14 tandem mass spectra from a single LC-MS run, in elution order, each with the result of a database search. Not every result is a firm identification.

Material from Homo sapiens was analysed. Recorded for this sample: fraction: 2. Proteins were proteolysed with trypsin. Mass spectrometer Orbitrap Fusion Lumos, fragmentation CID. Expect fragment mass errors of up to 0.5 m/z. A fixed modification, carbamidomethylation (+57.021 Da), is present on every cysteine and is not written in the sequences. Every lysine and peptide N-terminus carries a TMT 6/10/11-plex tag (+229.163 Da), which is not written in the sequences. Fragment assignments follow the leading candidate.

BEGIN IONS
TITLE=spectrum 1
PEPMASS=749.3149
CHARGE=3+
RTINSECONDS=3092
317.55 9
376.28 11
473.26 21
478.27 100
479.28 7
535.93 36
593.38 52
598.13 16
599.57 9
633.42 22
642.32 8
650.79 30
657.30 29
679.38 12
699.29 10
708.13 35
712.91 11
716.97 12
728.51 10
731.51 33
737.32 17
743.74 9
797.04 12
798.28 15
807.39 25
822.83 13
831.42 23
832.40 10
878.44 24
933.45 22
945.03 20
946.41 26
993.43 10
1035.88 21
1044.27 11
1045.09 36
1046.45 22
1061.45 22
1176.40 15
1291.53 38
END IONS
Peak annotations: 376.28 y1, 473.26 b2, 535.93 y6^2, 593.38 y7^2, 633.42 y3, 650.79 y8^2, 657.30 b9^2, 699.29 b4-17 or y9-18^2, 708.13 y9^2, 798.28 b11-18^2, 807.39 b11^2, 822.83 y11^2, 831.42 b5, 832.40 b5+i, 878.44 y12-18^2, 933.45 y5, 945.03 y13^2, 946.41 b6, 1061.45 b7, 1176.40 b8
Best hit: QDENDDDDDWNPCK + a sodium ion in place of a proton (+21.982 Da) (site open) [fairly high]
Protein's organism: Homo sapiens | Measured neutral mass: 2244.923 Da

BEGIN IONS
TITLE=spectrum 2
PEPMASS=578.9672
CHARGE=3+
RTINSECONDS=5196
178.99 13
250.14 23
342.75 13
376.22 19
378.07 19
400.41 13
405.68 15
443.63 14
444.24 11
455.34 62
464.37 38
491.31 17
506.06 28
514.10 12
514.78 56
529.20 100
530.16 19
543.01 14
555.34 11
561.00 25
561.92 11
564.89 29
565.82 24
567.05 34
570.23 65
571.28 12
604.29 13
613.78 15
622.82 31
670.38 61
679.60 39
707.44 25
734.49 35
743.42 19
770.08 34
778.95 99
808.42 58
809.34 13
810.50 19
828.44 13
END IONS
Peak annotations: 178.99 y1, 250.14 y2, 378.07 y3, 455.34 b7-18^2, 464.37 b7^2, 491.31 y4, 506.06 b8-18^2, 514.78 b8^2, 622.82 b10^2, 670.38 b11-18^2, 679.60 b11^2, 707.44 y6, 734.49 b12-18^2, 743.42 b12^2, 770.08 b13-18^2, 778.95 b13^2, 808.42 y7, 809.34 y7+i, 810.50 b6-18, 828.44 b6
Best hit: VNQIGSVTESLQAC [fairly high]; or VNQIGSVTESIQAC [very low]
Mass alone cannot separate the I and L versions.
Elemental formula: C69[13C]4H124N19[15N]O26S | Explained intensity: 60% | Cleavages seen: 7 of 13 | Measured neutral mass: 1733.880 Da | Residues the ladder does not order: V1-S6, E9-S10

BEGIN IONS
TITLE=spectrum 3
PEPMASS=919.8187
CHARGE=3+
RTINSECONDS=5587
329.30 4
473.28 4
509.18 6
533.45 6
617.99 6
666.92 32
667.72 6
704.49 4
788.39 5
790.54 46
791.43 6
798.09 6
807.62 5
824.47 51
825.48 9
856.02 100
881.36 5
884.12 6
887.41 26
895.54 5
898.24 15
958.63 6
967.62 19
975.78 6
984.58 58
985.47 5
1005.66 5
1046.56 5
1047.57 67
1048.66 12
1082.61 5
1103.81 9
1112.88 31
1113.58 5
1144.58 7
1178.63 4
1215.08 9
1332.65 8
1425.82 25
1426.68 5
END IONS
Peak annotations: 329.30 b1, 473.28 y2, 617.99 y11-98^2, 666.92 y11^2, 704.49 b12-18^2, 790.54 b6 or b14^2, 824.47 y5, 856.02 y15^2, 958.63 b18-18^2, 967.62 b18^2, 984.58 y17^2, 1047.57 b8, 1048.66 b8+i, 1082.61 y19^2, 1144.58 b9, 1178.63 y9, 1215.08 y22^2, 1332.65 y11, 1425.82 b12, 1426.68 b12+i
Best hit: VPPAPVPCPPPSPGPSAVPSS[Phospho]PK [medium]; or VPPAPVPCPPPSPGPSAVPS[Phospho]SPK [very low]
The peaks do not settle the modification site.
Protein's organism: Homo sapiens | Measured neutral mass: 2756.434 Da

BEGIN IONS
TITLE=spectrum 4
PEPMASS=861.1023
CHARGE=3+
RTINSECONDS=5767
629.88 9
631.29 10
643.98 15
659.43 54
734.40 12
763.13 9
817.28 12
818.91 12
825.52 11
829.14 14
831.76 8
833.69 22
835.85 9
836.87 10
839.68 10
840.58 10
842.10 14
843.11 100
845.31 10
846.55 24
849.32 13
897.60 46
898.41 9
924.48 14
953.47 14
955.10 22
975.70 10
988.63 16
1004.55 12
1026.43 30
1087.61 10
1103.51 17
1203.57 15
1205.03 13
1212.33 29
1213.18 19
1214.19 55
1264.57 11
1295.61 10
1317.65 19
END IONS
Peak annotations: 659.43 y9^2, 734.40 y4, 843.11 b15^2, 846.55 b7, 897.60 y5, 898.41 y5+i, 924.48 b16^2, 988.63 b9, 1004.55 b17^2, 1026.43 y17^2, 1103.51 b19^2, 1317.65 y9
Best hit: NSVTGGTAAFEPSVDYCVVK with a sodium ion in place of a proton (+21.982 Da) (unlocalised) [low]
Measured neutral mass: 2580.285 Da

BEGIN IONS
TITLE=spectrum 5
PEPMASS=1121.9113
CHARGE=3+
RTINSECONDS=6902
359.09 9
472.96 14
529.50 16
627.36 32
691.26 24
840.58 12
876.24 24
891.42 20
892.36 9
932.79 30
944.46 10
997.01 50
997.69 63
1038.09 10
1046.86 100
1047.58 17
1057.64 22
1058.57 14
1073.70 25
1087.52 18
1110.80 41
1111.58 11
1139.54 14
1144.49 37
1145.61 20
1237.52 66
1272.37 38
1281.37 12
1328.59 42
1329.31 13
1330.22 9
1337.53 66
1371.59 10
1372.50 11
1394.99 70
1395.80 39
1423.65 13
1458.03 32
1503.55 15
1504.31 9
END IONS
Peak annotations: 359.09 y3, 472.96 b6^2, 529.50 b7^2, 627.36 b9^2, 691.26 y6, 840.58 b13^2, 876.24 b14^2, 891.42 y8, 892.36 y8+i, 932.79 b15^2, 944.46 b6, 997.01 b16^2, 1046.86 b17^2, 1057.64 b7, 1058.57 b7+i, 1087.52 y10, 1110.80 b18^2, 1139.54 b19^2, 1144.49 y11, 1145.61 y11+i, 1237.52 b21^2, 1337.53 b23^2, 1371.59 y13, 1394.99 b24^2, 1423.65 b25^2, 1503.55 b26^2
Best hit: NIHVNHIPVPVTEALEVQGPVSLN[Deamidated]GCPDQ [fairly high]
Elemental formula: C144[13C]4H236N39[15N]O47S | Explained intensity: 69% | Cleavages seen: 15 of 28 | Protein's organism: Homo sapiens | Measured neutral mass: 3362.712 Da | Residues the ladder does not order: N1-H6, P8-V9, P10-E13, P20-V21, S22-L23, P27-Q29

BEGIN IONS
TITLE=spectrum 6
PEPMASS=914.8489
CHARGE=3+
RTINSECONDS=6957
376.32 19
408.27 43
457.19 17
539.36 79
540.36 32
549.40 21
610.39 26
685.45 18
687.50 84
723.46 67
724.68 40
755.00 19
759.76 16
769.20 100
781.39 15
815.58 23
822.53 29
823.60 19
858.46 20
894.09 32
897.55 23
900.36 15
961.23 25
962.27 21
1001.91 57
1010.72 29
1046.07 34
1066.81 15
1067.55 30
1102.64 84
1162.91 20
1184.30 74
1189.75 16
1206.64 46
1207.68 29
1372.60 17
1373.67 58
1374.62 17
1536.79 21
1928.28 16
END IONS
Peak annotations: 376.32 y1, 408.27 b3^2, 457.19 b4^2, 539.36 y2, 540.36 y2+i, 549.40 b6^2, 610.39 y3, 685.45 y10^2, 687.50 b8^2, 723.46 y4, 769.20 b9^2, 815.58 b3, 822.53 y5, 961.23 b13^2, 1010.72 b14^2, 1067.55 b15^2, 1102.64 b16^2, 1184.30 b17^2, 1189.75 y9-17, 1206.64 y9, 1207.68 y9+i, 1373.67 b8, 1374.62 b8+i, 1536.79 b9
Best hit: LKDPANFQ[Deamidated]YPAESVLAYK [low]; or LKDPAN[Deamidated]FQYPAESVLAYK [low]
The peaks do not settle the modification site.
Protein's organism: Homo sapiens | Measured neutral mass: 2741.525 Da

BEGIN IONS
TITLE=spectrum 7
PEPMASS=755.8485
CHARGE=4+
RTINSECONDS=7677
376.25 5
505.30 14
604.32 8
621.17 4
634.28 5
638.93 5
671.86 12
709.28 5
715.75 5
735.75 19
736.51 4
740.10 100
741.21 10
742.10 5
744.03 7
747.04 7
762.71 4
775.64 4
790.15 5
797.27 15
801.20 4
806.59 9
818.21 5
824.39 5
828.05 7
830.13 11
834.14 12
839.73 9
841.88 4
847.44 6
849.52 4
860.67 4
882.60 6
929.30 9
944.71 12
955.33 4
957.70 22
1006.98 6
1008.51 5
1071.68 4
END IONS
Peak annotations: 376.25 y1, 505.30 y2, 604.32 y3, 735.75 y11^2, 841.88 b13^2, 847.44 y13^2, 849.52 y5, 929.30 y14^2, 957.70 y15^2, 1006.98 y16^2, 1008.51 b7, 1071.68 y17^2
Best hit: IM[Oxidation]QSSSEVGYDAMAGDFVNMVEK + a calcium ion in place of two protons (+37.947 Da) (site open) [fairly high]
Protein's organism: Homo sapiens | Measured neutral mass: 3019.365 Da

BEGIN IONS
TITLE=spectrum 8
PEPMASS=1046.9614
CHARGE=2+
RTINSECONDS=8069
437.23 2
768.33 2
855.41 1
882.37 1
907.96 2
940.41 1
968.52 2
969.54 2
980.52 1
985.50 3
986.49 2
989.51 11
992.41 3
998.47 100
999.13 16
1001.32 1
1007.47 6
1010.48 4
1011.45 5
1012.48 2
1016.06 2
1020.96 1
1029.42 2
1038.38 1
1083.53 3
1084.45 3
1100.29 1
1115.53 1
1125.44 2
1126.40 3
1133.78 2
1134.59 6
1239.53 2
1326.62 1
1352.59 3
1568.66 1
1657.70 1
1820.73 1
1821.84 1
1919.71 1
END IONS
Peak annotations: 437.23 y3, 768.33 y6, 855.41 b5, 968.52 b6, 985.50 b7-98, 986.49 b7-98+i, 992.41 y8-18, 998.47 prec-98^2, 1010.48 y8, 1083.53 b7, 1125.44 y9
Best hit: SES[Phospho]ELIDELSEDFDR [low]; or S[Phospho]ESELIDELSEDFDR [very low]
The peaks do not settle the modification site.
Measured neutral mass: 2091.908 Da

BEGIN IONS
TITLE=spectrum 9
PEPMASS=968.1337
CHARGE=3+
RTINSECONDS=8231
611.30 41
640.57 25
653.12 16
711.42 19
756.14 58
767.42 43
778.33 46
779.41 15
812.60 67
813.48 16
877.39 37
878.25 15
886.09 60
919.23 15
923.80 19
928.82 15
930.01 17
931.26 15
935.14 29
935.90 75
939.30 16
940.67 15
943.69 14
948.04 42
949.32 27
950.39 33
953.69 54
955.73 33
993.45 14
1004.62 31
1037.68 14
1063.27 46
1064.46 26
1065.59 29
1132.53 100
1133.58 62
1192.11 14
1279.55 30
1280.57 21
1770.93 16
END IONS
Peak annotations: 611.30 y5, 640.57 y11^2, 711.42 b12-18^2, 756.14 b13^2, 767.42 b4, 778.33 y6, 812.60 b14^2, 877.39 y7, 878.25 y7+i, 886.09 b15^2, 935.90 prec-98^3, 955.73 y19^2, 993.45 b6, 1004.62 b18-18^2, 1063.27 b19^2, 1132.53 y10, 1133.58 y10+i, 1279.55 y11, 1280.57 y11+i, 1770.93 b15
Best hit: EFNFPEAGSSSGALFPSAVS[Phospho]PPELR [fairly high]
Elemental formula: C125[13C]4H194N30[15N]O43P | Explained intensity: 66% | Cleavages seen: 8 of 24 | Protein's organism: Homo sapiens | Measured neutral mass: 2901.379 Da | Residues the ladder does not order: E1-F4, P5-E6, A7-A13, P16-A18, P21-R25

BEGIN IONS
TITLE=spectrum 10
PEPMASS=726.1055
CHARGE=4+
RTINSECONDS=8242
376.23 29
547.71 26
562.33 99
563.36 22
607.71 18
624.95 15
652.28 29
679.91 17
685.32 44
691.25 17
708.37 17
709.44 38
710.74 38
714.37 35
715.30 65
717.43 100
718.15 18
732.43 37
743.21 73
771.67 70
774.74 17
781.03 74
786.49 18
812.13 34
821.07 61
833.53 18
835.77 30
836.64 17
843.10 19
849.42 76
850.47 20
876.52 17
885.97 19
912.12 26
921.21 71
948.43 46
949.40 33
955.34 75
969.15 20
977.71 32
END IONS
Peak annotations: 376.23 y1, 547.71 y12^3, 562.33 y2, 563.36 y2+i, 652.28 y15^3, 679.91 b10^2 or y10-18^2, 685.32 y16^3, 732.43 y4, 821.07 y12^2, 833.53 b13-18^2, 849.42 b5, 850.47 b5+i, 876.52 y13-18^2, 912.12 y14-18^2, 921.21 y14^2, 948.43 b6, 949.40 b6+i, 977.71 y15^2
Best hit: IDFEDVIAEPEGTHSFDGIWK with a calcium ion in place of two protons (+37.947 Da) (unlocalised) [low]
Measured neutral mass: 2900.393 Da

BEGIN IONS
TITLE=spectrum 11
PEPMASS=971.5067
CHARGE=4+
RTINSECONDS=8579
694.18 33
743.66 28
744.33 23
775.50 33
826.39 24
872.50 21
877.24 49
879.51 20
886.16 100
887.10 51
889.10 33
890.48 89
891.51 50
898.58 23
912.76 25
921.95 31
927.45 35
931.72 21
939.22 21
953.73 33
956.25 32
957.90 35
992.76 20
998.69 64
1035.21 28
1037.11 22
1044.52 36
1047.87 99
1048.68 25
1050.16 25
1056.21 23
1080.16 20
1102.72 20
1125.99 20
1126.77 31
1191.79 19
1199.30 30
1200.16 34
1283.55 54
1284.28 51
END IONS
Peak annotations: 775.50 y9, 872.50 b6-18, 886.16 y18^2, 890.48 b6, 891.51 b6+i, 898.58 b14^2, 921.95 y19^2, 1035.21 y22-18^2, 1044.52 y22^2, 1125.99 y23^2, 1199.30 y24^2, 1283.55 b22^2
Best hit: FSELLAPQDVGVFYGSTAPSRLPTWGTGASAGSGLR isolated at M+1 [low]
Measured neutral mass: 3881.998 Da (M+1 peak)

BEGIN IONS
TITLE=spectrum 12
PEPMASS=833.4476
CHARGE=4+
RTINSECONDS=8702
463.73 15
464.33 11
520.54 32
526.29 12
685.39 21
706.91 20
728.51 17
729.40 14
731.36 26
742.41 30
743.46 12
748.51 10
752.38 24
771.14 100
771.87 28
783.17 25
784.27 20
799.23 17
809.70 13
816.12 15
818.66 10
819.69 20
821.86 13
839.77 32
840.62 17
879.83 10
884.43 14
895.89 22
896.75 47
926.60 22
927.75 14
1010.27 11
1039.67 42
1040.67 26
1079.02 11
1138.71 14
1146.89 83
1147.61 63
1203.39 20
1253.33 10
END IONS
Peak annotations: 520.54 b8^2, 685.39 y7, 728.51 b5, 742.41 y8, 743.46 y8+i, 771.14 y15^2, 783.17 b13^2, 839.77 b14^2, 926.60 b7, 927.75 b7+i, 1039.67 b8, 1040.67 b8+i, 1146.89 y22^2, 1203.39 y23^2
Best hit: TVLGQVVLPGEELLLPEQEDAEGPGGAVER [low]
Measured neutral mass: 3329.761 Da

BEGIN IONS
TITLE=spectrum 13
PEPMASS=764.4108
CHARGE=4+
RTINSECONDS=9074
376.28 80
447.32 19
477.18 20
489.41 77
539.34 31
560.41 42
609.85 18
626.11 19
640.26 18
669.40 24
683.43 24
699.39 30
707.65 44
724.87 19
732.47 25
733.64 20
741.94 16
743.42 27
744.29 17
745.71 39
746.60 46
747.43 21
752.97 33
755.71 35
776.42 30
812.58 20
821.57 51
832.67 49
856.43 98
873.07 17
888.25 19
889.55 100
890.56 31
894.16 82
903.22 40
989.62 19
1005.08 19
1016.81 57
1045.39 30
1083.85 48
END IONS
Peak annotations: 376.28 y1, 489.41 y2, 560.41 y3, 626.11 y9^2, 683.43 b10^2, 776.42 b5, 812.58 b12-18^2, 821.57 b12^2, 889.55 b6, 890.56 b6+i, 894.16 b13-18^2, 903.22 b13^2, 1016.81 b15^2, 1045.39 b16^2, 1083.85 y16^2
Best hit: IVGYNLPSYEYLYNLGDQYALK [fairly high]
Elemental formula: C139[13C]8H218N28[15N]2O40 | Explained intensity: 50% | Cleavages seen: 10 of 21 | Protein's organism: Homo sapiens | Measured neutral mass: 3053.614 Da | Residues the ladder does not order: I1-N5, P7-E10, Y11-L12, N14-L15, D17-Y19

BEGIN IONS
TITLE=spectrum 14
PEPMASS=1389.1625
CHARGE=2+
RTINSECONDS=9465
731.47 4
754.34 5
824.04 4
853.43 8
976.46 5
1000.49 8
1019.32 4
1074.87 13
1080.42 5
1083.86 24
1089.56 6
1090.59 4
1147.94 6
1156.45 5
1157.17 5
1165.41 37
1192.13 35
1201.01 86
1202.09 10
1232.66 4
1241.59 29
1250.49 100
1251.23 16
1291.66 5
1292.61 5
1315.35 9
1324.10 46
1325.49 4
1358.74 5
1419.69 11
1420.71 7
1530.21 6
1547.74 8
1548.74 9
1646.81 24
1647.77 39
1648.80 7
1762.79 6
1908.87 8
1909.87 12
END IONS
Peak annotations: 731.47 b5, 1089.56 b8, 1090.59 b8+i, 1291.66 b10, 1358.74 y11, 1419.69 b11, 1420.71 b11+i, 1547.74 b12, 1548.74 b12+i, 1646.81 b13, 1908.87 b15
Best hit: LMGSLDENSDQQVDFQEYAVFL [fairly high]
Elemental formula: C120[13C]4H186N27[15N]O42S | Explained intensity: 14% | Cleavages seen: 7 of 21 | Protein's organism: Homo sapiens | Measured neutral mass: 2776.310 Da | Residues the ladder does not order: L1-L5, D6-N8, S9-D10, D14-F15, Q16-L22